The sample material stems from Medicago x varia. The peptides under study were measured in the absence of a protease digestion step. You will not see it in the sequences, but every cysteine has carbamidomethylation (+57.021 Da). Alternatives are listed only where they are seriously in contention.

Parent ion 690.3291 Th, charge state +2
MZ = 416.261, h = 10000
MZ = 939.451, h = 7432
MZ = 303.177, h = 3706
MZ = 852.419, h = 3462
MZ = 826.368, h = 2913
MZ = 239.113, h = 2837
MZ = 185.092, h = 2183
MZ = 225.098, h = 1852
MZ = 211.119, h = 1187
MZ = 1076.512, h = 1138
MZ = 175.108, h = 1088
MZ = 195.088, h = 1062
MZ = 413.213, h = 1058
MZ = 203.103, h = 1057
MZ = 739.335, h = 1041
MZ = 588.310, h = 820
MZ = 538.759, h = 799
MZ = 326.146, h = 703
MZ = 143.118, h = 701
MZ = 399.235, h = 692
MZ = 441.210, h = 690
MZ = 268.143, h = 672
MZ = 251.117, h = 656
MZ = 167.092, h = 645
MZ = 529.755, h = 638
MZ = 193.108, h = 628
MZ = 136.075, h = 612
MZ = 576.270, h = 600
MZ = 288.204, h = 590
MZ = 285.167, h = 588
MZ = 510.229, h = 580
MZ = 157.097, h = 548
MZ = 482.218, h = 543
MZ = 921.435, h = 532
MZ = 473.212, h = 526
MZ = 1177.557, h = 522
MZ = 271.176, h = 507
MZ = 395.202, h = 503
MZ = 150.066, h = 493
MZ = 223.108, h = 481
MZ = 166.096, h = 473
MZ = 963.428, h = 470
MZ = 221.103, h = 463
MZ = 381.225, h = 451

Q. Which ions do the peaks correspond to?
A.
ion	m/z
Imm-Y	136.08
a2	175.11
b2-H2O	185.09
b2	203.10
int. TH-CO	211.12
int. TH-H2O	221.10
int. HS	225.10
int. TH	239.11
y2-NH3	271.18
int. QR	285.17
y2	288.20
int. THS	326.15
y3-NH3	399.24
a4	413.21
y3	416.26
b4	441.21
b5-H2O	510.23
y9-H2O^2	529.76
y9^2	538.76
y5	588.31
y7	852.42
y8-H2O	921.44
y8	939.45
y9	1076.51
y10	1177.56

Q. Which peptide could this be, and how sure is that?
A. TTTHSYTGDQRL
Reliability: 99%

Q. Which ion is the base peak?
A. The peak at m/z 416.261 belongs to y3, i.e. the last 3 residues (QRL), charge 1+.

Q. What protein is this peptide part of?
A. Glyceraldehyde-3-phosphate dehydrogenase (GAPDH, C8CGU0, Medicago sativa), residues 245 to 256; the same sequence is also encoded elsewhere (other genes: 3).

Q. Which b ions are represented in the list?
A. b2 and b4.

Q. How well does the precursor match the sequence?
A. The calculated m/z equals 690.3311; accordingly, the error equals -2.9 ppm.